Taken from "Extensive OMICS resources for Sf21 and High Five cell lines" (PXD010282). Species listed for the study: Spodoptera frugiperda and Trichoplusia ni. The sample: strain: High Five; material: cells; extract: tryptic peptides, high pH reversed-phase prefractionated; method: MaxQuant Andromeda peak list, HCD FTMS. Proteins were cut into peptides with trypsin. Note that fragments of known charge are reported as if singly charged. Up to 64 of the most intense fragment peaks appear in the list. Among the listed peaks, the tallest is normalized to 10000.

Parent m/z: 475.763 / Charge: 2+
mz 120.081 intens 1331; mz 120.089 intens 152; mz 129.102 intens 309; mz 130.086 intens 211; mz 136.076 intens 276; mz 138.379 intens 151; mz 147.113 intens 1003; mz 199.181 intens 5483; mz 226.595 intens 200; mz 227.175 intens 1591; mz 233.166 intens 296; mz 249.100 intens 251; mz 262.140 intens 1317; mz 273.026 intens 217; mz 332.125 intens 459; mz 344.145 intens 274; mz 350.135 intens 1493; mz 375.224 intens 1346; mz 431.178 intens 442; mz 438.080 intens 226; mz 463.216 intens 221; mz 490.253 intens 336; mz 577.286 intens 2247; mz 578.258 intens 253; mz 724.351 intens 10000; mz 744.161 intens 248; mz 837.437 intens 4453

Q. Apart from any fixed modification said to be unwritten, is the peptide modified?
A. No, nothing to report.

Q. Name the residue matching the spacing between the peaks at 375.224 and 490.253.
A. The peaks are 115.029 apart, matching aspartate (D) with residue mass 115.027.

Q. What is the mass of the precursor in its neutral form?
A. 949.511 Da, i.e. (m/z − 1.00728) × 2.

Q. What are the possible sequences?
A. ILFSDLDK
Probability: 99%

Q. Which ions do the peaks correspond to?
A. imm. F (120.08) | y1-H2O (129.10) | y1-NH3 (130.09) | y1 (147.11) | a2 (199.18) | b2 (227.18) | y2 (262.14) | int FSD-H2O (332.13) | int DLD (344.15) | int FSD (350.14) | y3 (375.22) | int SDLD (431.18) | int LFSD (463.22) | y4 (490.25) | y5 (577.29) | y6 (724.35) | y7 (837.44)

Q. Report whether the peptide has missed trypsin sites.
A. None present.

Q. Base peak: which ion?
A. Peak at m/z 724.351, assigned y6: the last 6 residues (FSDLDK), charge 1+.

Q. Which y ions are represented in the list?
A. y1, y2, y3, y4, y5, y6 and y7.

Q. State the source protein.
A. Uncharacterized protein LOC113505076 (LOC113505076, A0A7E5WT99, Trichoplusia ni), residues 710 to 717.